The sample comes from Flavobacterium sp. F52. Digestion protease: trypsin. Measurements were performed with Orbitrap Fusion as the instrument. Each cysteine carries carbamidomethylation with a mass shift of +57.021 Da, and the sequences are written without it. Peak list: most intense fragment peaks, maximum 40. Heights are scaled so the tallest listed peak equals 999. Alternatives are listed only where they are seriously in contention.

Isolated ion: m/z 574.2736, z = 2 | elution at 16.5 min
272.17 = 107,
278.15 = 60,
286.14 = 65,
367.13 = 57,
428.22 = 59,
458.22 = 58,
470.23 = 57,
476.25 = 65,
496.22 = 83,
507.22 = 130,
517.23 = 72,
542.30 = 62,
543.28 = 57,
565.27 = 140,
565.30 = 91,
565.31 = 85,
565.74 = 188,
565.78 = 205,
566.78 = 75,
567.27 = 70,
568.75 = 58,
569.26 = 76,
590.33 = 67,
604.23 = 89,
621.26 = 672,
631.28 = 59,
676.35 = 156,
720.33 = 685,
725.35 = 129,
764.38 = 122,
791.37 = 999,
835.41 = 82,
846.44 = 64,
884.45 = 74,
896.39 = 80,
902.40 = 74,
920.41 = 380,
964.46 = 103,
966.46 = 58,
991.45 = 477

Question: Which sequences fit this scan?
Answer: GVAEAVNNDMK, probability 0.99

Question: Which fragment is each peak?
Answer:
- 278.15: y2
- 428.22: b5
- 496.22: y9²⁺
- 507.22: y4
- 565.27: precursor-H2O²⁺
- 604.23: y5-NH3
- 621.26: y5
- 720.33: y6
- 791.37: y7
- 902.40: y8-H2O
- 920.41: y8
- 991.45: y9

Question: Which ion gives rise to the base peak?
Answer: Peak at m/z 791.37, assigned y7: the last 7 residues (AVNNDMK), charge 1+.

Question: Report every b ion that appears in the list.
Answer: b5.

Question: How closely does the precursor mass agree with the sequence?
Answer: That is an error of -1.1 ppm, since the calculated m/z is 574.2742.

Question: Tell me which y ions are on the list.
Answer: y2, y4, y5, y6, y7, y8 and y9.